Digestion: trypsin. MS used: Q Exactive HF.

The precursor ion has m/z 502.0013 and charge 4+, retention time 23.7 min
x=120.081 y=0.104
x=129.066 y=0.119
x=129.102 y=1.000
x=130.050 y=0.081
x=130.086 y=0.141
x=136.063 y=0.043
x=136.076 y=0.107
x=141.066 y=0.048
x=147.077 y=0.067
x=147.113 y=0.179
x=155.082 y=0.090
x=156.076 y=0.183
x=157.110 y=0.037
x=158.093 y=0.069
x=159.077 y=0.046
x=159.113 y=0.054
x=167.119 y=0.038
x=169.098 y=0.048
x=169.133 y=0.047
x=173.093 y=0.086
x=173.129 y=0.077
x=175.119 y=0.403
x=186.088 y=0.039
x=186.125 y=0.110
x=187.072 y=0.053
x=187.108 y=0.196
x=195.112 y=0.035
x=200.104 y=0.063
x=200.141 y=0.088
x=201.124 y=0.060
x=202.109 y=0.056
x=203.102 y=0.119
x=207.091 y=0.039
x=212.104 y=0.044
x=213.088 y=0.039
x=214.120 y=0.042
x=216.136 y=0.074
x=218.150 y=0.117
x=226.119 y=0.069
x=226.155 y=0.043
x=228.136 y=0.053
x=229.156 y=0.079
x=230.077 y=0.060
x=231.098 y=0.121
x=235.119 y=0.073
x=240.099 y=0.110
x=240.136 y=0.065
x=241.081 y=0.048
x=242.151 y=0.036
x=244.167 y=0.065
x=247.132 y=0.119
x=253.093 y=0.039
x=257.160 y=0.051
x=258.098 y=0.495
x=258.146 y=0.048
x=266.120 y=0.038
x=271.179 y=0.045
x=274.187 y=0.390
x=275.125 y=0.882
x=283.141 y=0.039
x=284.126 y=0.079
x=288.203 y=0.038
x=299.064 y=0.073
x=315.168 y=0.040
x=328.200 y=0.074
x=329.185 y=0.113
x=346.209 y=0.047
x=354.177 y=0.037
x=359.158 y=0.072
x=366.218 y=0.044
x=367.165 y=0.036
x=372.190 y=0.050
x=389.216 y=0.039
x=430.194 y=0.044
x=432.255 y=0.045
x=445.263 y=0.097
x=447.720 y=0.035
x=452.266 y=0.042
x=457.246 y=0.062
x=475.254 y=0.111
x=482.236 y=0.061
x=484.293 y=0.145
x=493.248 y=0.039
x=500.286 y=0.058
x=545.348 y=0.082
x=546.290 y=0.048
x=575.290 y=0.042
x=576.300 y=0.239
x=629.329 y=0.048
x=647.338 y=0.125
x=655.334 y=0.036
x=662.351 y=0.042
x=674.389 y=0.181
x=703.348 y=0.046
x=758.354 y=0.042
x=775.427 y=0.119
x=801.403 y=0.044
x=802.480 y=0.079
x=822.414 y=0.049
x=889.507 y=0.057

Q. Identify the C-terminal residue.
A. Lysine (K).

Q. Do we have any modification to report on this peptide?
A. No, none to report.

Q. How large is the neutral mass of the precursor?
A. The m/z less the proton mass (1.00728), all multiplied by 4, is 2003.976 Da.

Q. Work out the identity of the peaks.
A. 147.113: y1 +K, 218.150: y2 +A, 346.209: y3 +Q, 475.254: y4 +E, 576.300: y5 +T, 647.338: y6 +A, 186.125: b2 +KG, 315.168: b3 +E, 372.190: b4 +G, 500.286: b5 +K, 801.403: b8 +ATE, 129.102: y1-H2O, 130.086: y1-NH3, 200.141: y2-H2O, 201.124: y2-NH3, 328.200: y3-H2O, 329.185: y3-NH3, 457.246: y4-H2O, 629.329: y6-H2O, 169.098: b2-NH3, 354.177: b4-H2O, 655.334: b7-NH3

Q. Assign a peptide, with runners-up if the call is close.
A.
#1 KGEGKATEQATEQATEQAK, probability 0.99

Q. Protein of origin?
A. Glutathione peroxidase (ALT_1573, A0AAN5YS62, Aspergillus lentulus), residues 179 to 197.

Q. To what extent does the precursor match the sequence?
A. The theoretical m/z is 502.0013, which gives an error of +0.1 ppm.

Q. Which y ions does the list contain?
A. y1, y2, y3, y4, y5 and y6.